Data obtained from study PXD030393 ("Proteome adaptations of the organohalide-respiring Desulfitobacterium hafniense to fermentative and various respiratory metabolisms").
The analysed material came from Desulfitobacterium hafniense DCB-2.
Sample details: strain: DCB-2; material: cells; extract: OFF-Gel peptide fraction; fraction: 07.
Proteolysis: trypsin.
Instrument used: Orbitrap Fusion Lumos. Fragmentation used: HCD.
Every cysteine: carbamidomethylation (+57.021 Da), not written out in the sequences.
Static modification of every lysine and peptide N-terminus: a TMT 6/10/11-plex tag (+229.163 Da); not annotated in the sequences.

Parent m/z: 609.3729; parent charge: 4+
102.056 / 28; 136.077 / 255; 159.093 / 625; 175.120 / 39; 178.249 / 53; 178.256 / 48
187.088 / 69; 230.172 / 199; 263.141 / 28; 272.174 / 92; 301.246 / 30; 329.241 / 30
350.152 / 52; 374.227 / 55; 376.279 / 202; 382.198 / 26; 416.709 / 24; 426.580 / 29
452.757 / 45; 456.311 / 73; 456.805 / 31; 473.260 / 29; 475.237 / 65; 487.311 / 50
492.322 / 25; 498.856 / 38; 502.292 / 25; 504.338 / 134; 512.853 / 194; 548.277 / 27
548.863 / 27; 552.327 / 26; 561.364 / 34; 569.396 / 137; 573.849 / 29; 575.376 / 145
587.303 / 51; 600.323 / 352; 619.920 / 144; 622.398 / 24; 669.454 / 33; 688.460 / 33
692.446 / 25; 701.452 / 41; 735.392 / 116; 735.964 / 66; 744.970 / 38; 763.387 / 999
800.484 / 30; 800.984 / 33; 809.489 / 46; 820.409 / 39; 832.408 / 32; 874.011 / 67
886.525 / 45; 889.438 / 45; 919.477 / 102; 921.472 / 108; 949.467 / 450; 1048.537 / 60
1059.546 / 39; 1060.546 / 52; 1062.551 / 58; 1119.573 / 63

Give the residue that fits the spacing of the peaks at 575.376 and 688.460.
It works out to 113.084, which fits leucine or isoleucine (L/I) (residue mass 113.084).

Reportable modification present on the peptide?
No, none to report.

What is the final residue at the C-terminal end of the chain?
Lysine, i.e. K.

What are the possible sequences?
GKPGLIITYSEELAQK [confident]

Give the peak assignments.
102.056 imm. E, 136.077 imm. Y, 230.172 tag ion, 376.279 y1, 456.311 b5++, 487.311 y2-NH3, 504.338 y2, 512.853 b6++, 569.396 b7++, 575.376 y3, 619.920 b8++, 688.460 y4, 692.446 b9-H2O++, 701.452 b9++, 735.964 b10-H2O++, 744.970 b10++, 800.484 y5-NH3, 800.984 b11-NH3++, 809.489 b11++, 874.011 b12++

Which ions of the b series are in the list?
b5, b6, b7, b8, b9, b10, b11 and b12.